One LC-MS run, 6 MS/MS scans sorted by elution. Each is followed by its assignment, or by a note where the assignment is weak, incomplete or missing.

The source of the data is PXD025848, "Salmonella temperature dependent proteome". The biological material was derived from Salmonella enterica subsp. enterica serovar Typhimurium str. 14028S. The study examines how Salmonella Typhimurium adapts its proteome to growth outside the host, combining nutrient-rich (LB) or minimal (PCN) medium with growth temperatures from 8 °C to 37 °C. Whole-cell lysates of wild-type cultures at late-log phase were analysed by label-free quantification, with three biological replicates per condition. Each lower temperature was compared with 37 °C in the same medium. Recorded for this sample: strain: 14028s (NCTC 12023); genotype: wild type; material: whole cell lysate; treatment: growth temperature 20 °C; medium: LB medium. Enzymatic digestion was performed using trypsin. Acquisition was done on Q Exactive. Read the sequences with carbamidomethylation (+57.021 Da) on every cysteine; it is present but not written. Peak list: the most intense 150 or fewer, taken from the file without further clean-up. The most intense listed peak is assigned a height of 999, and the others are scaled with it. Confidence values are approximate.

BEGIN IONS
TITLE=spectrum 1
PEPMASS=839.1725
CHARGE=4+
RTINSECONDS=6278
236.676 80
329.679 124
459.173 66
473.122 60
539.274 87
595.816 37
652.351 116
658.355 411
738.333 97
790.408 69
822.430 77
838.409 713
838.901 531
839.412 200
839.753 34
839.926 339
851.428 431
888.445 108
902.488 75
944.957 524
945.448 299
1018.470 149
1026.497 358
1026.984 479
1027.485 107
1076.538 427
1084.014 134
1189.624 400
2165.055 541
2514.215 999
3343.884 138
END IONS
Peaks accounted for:
- 2165.06: y19
- 944.96: y17++
- 851.43: b8
- 1076.54: b10
- 658.36: y6
- 1189.62: b11
- 1026.50: y18++
- 329.68: y6++
- 738.33: b7
- 902.49: y8
- 790.41: b14++
Proposed peptide: AIAEHTDLPQILYNVPSRTGCDMLPETVGR 90%

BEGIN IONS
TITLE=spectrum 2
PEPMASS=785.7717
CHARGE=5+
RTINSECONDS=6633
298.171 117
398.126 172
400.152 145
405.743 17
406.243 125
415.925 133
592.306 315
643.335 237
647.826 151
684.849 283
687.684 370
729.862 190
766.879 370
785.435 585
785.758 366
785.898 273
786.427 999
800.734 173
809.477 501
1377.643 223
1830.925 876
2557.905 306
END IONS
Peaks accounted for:
- 1830.93: y16
- 809.48: y7
- 592.31: y10++
- 684.85: y12++
- 398.13: b4-H2O
- 647.83: y11-NH3++
Proposed peptide: EGNDFYHEMTDSNVIDKVSLVYGQMNEPPGNRLR 60% / something else 40%

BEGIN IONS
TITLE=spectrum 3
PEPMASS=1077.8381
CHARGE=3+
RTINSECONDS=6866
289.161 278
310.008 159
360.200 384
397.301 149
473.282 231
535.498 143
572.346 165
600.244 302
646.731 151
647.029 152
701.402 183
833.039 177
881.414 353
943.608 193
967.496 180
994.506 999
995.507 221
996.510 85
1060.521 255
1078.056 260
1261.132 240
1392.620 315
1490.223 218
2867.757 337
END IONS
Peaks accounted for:
- 994.51: b9
- 360.20: y3
- 881.41: b8
- 1392.62: y12
- 600.24: b5
- 289.16: y2
- 1060.52: y9
- 473.28: y4
- 995.51: b9 isotope
- 701.40: y6
- 572.35: y5
- 996.51: b9 2nd isotope
Proposed peptide: HADEFPLAIWQTGSGTQSNMNMNEVLANR 90%

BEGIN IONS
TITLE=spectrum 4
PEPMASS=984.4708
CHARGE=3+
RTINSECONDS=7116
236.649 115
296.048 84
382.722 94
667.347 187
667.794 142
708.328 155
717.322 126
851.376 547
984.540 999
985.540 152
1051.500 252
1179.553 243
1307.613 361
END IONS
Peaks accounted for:
- 851.38: y7
- 1307.61: y13
- 1051.50: y9
- 1179.55: y11
Proposed peptide: DLMTAMEKDPNSVVIGAGASIGSQDWMK 60% / something else 40%

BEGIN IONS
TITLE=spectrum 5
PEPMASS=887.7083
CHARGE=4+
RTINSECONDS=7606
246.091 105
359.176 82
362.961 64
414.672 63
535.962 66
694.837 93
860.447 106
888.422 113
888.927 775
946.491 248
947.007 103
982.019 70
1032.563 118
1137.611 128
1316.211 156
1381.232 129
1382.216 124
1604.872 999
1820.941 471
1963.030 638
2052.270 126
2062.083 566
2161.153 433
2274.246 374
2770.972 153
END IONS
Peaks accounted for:
- 1604.87: y14
- 1963.03: y18
- 2062.08: y19
- 1820.94: y16
- 2161.15: y20
- 2274.25: y21
- 946.49: y17++
- 1381.23: y26++
- 1137.61: y21++
- 860.45: y15++
- 246.09: b2
- 359.18: b3
- 982.02: y18++
Proposed peptide: NMITGAAQMDGAILVVAATDGPMPQTREHILLGR 90%

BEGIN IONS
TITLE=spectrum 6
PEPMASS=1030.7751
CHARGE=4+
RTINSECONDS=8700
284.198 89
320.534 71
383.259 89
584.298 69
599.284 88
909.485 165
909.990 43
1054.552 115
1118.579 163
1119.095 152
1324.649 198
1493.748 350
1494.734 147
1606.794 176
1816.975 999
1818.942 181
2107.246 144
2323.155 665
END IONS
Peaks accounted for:
- 1816.98: y15
- 2323.16: y21
- 1493.75: y12
- 1118.58: y20++
- 1054.55: y18++
- 284.20: b3
- 383.26: b4
- 599.28: internal PLMGEA
Proposed peptide: LAVVSTANQDSPLMGEAISGASGFPILGLDVWEHAYYLK 60% / something else 40%